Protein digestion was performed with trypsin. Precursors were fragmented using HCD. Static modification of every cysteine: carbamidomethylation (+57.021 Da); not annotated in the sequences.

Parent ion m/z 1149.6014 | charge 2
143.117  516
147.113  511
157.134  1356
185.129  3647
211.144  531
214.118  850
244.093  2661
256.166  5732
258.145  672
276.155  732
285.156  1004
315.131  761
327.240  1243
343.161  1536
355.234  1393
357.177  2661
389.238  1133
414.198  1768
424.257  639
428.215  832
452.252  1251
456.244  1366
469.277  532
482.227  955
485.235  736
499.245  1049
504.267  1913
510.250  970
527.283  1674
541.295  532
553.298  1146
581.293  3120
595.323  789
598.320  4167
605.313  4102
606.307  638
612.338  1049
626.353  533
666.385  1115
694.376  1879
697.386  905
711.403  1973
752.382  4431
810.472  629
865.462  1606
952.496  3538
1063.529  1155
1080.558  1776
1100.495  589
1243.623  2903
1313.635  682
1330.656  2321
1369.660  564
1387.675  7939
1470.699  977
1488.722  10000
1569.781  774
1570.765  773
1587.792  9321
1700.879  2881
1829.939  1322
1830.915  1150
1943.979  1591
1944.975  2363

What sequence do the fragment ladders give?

Charge 2+ and m/z 1149.6014 put the neutral mass of the precursor at 2297.188 Da.

y ladder, read from the C-terminal end, beginning with water plus a proton (19.018):
y1 147.113: +128.095 = K
y2 276.155: +129.042 = E
y3 389.238: +113.083 = L/I
y4 504.267: +115.029 = D
y5 605.313: +101.046 = T
y6 752.382: +147.069 = F
y7 865.462: +113.080 = L/I
y8 952.496: +87.034 = S
y9 1080.558: +128.062 = Q
y10 1243.623: +163.065 = Y
y11 1330.656: +87.033 = S
y12 1387.675: +57.019 = G
y13 1488.722: +101.047 = T
y14 1587.792: +99.070 = V
y15 1700.879: +113.087 = L/I
Last y -> MH+ (whole peptide): 597.32 = a stretch that the mass alone does not identify

The b ladder begins at 1.007 (a proton) and is read from the N-terminus:
b2 185.129: +184.122 = a gap, perhaps A + L/I
b3 256.166: +71.037 = A
b4 355.234: +99.068 = V
b5 469.277: +114.043 = N
b6 598.320: +129.043 = E
b7 711.403: +113.083 = L/I
b8 810.472: +99.069 = V

The steps fix {184.122}AVNELVTGSYQSLFTDLEK, where a mass stands for residues that they leave open. L stands for leucine or isoleucine, which have the same mass.

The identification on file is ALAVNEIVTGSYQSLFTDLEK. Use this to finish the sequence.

AL accounts for the 184.122 gap (calc. 184.121).
The peptide's calculated mass is 2297.179 Da.

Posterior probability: 99%
Peak labels: 1488.72: y13+ | 1587.79: y14+ | 1387.68: y12+ | 256.17: b3+ | 752.38: y6+ | 598.32: b6+ | 605.31: y5+ | 185.13: b2+ | 952.50: y8+ | 581.29: b6-NH3+ | 1243.62: y10+ | 1700.88: y15+ | 244.09: int NE | 357.18: int NEI | 1330.66: y11+ | 711.40: b7+ | 504.27: y4+ | 694.38: b7-NH3+ | 1080.56: y9+ | 414.20: int AVNE | 865.46: y7+ | 343.16: int VNE | 355.23: b4+ | 456.24: int VNEI | 157.13: a2+ | 452.25: b5-NH3+ | 327.24: a4+ | 1063.53: y9-NH3+ | 389.24: y3+ | 285.16: int AVN | 1470.70: y13-H2O+ | 214.12: int VN | 1569.78: y14-H2O+ | 1570.77: y14-NH3+ | 276.16: y2+ | 1313.64: y11-NH3+ | 258.15: y2-H2O+ | 810.47: b8+ | 1369.66: y12-H2O+ | 469.28: b5+ | 147.11: y1+